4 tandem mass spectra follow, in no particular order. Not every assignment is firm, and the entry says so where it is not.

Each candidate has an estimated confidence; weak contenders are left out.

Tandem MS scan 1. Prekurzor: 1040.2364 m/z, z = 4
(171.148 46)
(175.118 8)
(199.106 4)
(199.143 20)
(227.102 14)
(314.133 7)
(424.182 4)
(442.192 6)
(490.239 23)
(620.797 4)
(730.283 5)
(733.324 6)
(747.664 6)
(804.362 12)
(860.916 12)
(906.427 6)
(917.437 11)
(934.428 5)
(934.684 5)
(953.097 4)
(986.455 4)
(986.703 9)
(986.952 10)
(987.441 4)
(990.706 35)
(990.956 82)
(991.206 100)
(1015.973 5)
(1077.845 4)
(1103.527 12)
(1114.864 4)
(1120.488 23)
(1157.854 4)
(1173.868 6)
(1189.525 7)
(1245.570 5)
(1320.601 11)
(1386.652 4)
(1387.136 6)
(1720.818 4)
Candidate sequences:
- VVPESQC(+57.02)QTETKPLAIHPC(+57.02)GDKNC(+57.02)PAHWLAQDWER: 90%
Modified residues: carbamidomethylation on C7, carbamidomethylation on C19 and carbamidomethylation on C24
Explained peaks:
(171.148 46) [a2]
(175.118 8) [y1]
(199.106 4) [?]
(199.143 20) [b2]
(227.102 14) [?]
(314.133 7) [internal-PES]
(424.182 4) [?]
(442.192 6) [internal-PESQ]
(490.239 23) [y3]
(620.797 4) [y9(2+)]
(730.283 5) [internal-PESQC(+57.02)Q]
(733.324 6) [y5]
(747.664 6) [?]
(804.362 12) [y6]
(860.916 12) [?]
(906.427 6) [?]
(917.437 11) [y7]
(934.428 5) [?]
(934.684 5) [?]
(953.097 4) [?]
(986.455 4) [?]
(986.703 9) [?]
(986.952 10) [?]
(987.441 4) [?]
(990.706 35) [y33(4+)]
(990.956 82) [y33(4+) M+1]
(991.206 100) [y33(4+) M+2]
(1015.973 5) [?]
(1077.845 4) [?]
(1103.527 12) [y8]
(1114.864 4) [?]
(1120.488 23) [y18(2+)]
(1157.854 4) [?]
(1173.868 6) [?]
(1189.525 7) [?]
(1245.570 5) [y20(2+)]
(1320.601 11) [y33(3+)]
(1386.652 4) [precursor(3+)]
(1387.136 6) [?]
(1720.818 4) [?]

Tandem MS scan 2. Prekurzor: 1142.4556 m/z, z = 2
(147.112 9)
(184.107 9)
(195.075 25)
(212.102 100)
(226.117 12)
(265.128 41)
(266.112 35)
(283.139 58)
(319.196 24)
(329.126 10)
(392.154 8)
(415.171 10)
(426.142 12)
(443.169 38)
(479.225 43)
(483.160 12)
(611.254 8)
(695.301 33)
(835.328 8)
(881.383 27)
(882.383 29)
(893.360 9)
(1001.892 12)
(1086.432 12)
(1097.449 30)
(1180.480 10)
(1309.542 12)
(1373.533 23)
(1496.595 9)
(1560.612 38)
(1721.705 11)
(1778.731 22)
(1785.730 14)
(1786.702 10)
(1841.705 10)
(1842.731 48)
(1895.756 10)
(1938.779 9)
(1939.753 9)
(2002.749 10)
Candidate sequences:
- NPAC(+57.02)GPQWEM(+15.99)SEWSEC(+57.02)TAK: 99%
Modified residues: carbamidomethylation on C4, oxidation on M10 and carbamidomethylation on C16
Explained peaks:
(147.112 9) [y1]
(184.107 9) [a2]
(195.075 25) [b2-17]
(212.102 100) [b2]
(226.117 12) [internal-PQ]
(265.128 41) [b3-18]
(266.112 35) [b3-17]
(283.139 58) [b3]
(319.196 24) [y3]
(329.126 10) [internal-PAC(+57.02)]
(392.154 8) [?]
(415.171 10) [a4]
(426.142 12) [b4-17]
(443.169 38) [b4]
(479.225 43) [y4]
(483.160 12) [b5-17]
(611.254 8) [internal-PAC(+57.02)GPQ]
(695.301 33) [y6]
(835.328 8) [y13-18(2+)]
(881.383 27) [y7]
(882.383 29) [y7 M+1]
(893.360 9) [b8-18]
(1001.892 12) [?]
(1086.432 12) [?]
(1097.449 30) [y9]
(1180.480 10) [?]
(1309.542 12) [?]
(1373.533 23) [y11]
(1496.595 9) [?]
(1560.612 38) [?]
(1721.705 11) [?]
(1778.731 22) [?]
(1785.730 14) [?]
(1786.702 10) [?]
(1841.705 10) [?]
(1842.731 48) [?]
(1895.756 10) [?]
(1938.779 9) [?]
(1939.753 9) [?]
(2002.749 10) [b17-64]

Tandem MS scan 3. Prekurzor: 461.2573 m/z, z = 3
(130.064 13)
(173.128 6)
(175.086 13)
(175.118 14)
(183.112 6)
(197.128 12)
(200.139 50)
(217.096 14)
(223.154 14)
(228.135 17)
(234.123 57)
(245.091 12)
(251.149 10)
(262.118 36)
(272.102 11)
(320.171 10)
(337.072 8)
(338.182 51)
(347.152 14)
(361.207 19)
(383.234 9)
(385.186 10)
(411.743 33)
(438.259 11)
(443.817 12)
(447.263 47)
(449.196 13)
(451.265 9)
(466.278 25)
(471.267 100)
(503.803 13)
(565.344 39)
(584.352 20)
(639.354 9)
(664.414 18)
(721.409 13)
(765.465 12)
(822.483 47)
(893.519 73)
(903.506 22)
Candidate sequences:
- NFNIAGTVVKYR: 99%
Modified residues: none
Explained peaks:
(130.064 13) [?]
(173.128 6) [?]
(175.086 13) [?]
(175.118 14) [y1]
(183.112 6) [?]
(197.128 12) [?]
(200.139 50) [internal-NI-28]
(217.096 14) [?]
(223.154 14) [?]
(228.135 17) [internal-NI]
(234.123 57) [a2]
(245.091 12) [b2-17]
(251.149 10) [?]
(262.118 36) [b2]
(272.102 11) [?]
(320.171 10) [y2-18]
(337.072 8) [?]
(338.182 51) [y2]
(347.152 14) [?]
(361.207 19) [?]
(383.234 9) [y6(2+)]
(385.186 10) [?]
(411.743 33) [y7(2+)]
(438.259 11) [y8-18(2+)]
(443.817 12) [?]
(447.263 47) [y8(2+)]
(449.196 13) [?]
(451.265 9) [?]
(466.278 25) [y3]
(471.267 100) [?]
(503.803 13) [y9(2+)]
(565.344 39) [y4]
(584.352 20) [?]
(639.354 9) [?]
(664.414 18) [y5]
(721.409 13) [?]
(765.465 12) [y6]
(822.483 47) [y7]
(893.519 73) [y8]
(903.506 22) [?]

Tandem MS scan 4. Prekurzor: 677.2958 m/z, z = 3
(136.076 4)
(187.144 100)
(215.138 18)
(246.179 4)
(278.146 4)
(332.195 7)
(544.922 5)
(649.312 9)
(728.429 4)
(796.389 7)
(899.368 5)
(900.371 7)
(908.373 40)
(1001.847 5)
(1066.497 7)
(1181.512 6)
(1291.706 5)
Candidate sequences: no confident match

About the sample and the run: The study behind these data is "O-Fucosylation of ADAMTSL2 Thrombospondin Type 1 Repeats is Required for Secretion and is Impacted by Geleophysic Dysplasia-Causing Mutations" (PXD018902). Organism(s): Mus musculus. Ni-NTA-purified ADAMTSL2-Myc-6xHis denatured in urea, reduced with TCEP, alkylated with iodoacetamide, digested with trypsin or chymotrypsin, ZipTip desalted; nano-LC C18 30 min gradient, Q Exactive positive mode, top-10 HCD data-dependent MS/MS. Digestion was done with trypsin. Instrument: Q Exactive (fragmentation by HCD).